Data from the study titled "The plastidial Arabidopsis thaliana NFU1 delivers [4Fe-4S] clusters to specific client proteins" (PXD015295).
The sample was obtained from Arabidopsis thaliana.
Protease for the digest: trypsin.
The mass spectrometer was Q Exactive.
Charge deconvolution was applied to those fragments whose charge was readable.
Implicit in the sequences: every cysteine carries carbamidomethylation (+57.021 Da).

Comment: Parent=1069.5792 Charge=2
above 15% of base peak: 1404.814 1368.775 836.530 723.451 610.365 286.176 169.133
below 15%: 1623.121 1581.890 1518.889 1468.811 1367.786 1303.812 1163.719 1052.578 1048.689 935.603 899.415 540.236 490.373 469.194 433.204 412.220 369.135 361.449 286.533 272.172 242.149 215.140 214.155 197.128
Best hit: QLEDALTGM[Oxidation]DLVIIPAGIPR - 99%
Mods: oxidation on M9; Monoisotopic mass: 2137.1453 Da; Explained intensity: 78%; Bonds covered: 11 of 19; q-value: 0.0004
Marked peaks: 197.128: int(LT-H2O) | 214.155: a2 | 215.140: int(LT) | 242.149: b2 | 272.172: y2 | 286.176: int(ALT) | 469.194: b4-NH3 | 540.236: b5-NH3 | 610.365: y6 | 723.451: y7 | 836.530: y8 | 935.603: y9 | 1048.689: y10 | 1163.719: y11 | 1367.786: y13 | 1404.814: y14-CH4SO | 1468.811: y14 | 1581.890: y15